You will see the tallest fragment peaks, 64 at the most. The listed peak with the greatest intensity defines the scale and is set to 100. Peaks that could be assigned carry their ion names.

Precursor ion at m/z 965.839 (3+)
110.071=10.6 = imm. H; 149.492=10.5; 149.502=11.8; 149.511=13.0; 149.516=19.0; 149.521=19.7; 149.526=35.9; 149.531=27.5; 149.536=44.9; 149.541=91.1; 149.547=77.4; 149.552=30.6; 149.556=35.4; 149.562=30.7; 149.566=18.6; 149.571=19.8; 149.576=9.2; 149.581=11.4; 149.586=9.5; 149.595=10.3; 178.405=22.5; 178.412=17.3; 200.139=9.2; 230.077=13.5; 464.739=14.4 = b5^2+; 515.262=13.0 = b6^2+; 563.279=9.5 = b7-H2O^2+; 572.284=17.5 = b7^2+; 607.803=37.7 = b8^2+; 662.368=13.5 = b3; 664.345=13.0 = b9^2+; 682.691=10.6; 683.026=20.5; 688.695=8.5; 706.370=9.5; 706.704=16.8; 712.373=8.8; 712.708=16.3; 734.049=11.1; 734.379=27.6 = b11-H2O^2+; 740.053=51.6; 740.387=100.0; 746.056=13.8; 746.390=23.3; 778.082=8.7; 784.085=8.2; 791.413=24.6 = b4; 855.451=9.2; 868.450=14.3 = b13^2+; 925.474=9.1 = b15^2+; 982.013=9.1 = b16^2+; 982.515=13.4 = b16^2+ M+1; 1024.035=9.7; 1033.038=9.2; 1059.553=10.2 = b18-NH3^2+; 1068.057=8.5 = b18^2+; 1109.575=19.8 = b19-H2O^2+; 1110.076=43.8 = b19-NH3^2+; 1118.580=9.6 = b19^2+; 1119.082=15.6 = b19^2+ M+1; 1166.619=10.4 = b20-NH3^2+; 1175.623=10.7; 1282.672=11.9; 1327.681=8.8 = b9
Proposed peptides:
1. [TMTpro]-VEEEHTNAIGTLHGGLTATLVDNIS (99%)
Modifications: a TMTpro tag on the N-terminus
Calculated monoisotopic mass: 2894.4946 Da
Protein match: Acyl-coenzyme A thioesterase 13 (ACOT13, Q9NPJ3)
Order not fixed by the main ion series: V1-E3, G10-H13, T17-A18, L20-S25

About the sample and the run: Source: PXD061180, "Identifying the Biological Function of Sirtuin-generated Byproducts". The sample under study is from Homo sapiens. The study asks whether O-acetyl-ADP-ribose, a byproduct of sirtuin deacetylation, and related metabolites bind proteins. HCT116 cell lysates were treated with water or each metabolite, heated over a temperature gradient, and the soluble proteome was quantified in one TMTpro multiplex using a proteome integral solubility (PISA) assay. The runs are basic reversed-phase fractions of that single multiplex. Sample conditions: strain: HCT116; material: cell lysate; extract: soluble fraction after 48-58 °C heat gradient; multiplexed treatments: water control, O-acetyl-ADP-ribose, ADP-ribose, nicotinamide, NAD, AMP (1 mM each). Protease used: trypsin. Mass spectrometer Orbitrap Fusion Lumos, fragmentation HCD.